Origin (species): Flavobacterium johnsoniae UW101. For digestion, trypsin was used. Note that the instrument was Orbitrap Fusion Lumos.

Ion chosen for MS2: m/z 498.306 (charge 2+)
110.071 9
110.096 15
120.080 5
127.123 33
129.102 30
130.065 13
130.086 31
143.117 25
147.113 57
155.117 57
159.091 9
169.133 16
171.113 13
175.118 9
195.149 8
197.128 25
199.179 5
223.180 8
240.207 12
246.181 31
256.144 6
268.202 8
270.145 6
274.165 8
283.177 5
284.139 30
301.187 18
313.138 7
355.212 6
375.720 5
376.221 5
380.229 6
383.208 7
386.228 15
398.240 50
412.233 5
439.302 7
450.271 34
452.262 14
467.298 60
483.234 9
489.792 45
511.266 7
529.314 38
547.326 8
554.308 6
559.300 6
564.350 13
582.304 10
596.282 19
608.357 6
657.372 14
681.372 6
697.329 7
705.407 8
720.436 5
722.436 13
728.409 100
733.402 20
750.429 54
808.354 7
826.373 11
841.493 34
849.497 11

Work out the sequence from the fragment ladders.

The neutral mass is 994.597 Da for the 2+ precursor at m/z 498.306.

For the y series, read from the C-terminus and start from water plus a proton (19.018):
y1 147.113: +128.095 = K
y2 246.181: +99.068 = V
y4 529.314: +283.133 = a gap, perhaps P + W
y 657.372: +128.058 = a gap, perhaps Q, or A + G
y 728.409: +71.037 = A
y 841.493: +113.084 = L/I
Delta (MH+ - last y): 154.11 = K with the terminal +26.02

Beginning at a proton (1.007), read the b ions from the N-terminus:
b1 155.117: +154.110 = K with the terminal +26.02
b2 268.202: +113.085 = L/I
b 467.298: +199.096 = a gap, perhaps A + Q
b 564.350: +97.052 = P
b 750.429: +186.079 = W
b 849.497: +99.068 = V
From the last b ion to the whole peptide (MH+ - H2O): 128.10 = K

The steps fix [Delta:H(2)C(2)]-KLA{128.058}PWVK, where a mass stands for residues that they leave open. Leu and Ile weigh the same, so both are written L.

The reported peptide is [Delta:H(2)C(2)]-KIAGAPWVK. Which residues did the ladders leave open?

GA accounts for the 128.058 gap (calc. 128.059).
Calculated mass 994.596 Da; observed 994.597 Da.

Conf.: probable, 90%
What each peak is: 147.113 y(1), 246.181 y(2), 529.314 y(4), 657.372 y(6), 728.409 y(7), 841.493 y(8), 155.117 b(1), 268.202 b(2), 467.298 b(5), 564.350 b(6), 750.429 b(7), 375.720 b(7)(2+), 849.497 b(8), 129.102 y(1)-H2O, 130.086 y(1)-NH3, 450.271 b(5)-NH3, 547.326 b(6)-NH3, 274.165 b(6)-NH3(2+), 733.402 b(7)-NH3, 127.123 a(1), 240.207 a(2), 439.302 a(5), 722.436 a(7), 489.792 precursor-NH3(2+), 256.144 int PW-CO, 284.139 int PW, 383.208 int PWV, 159.091 Imm-W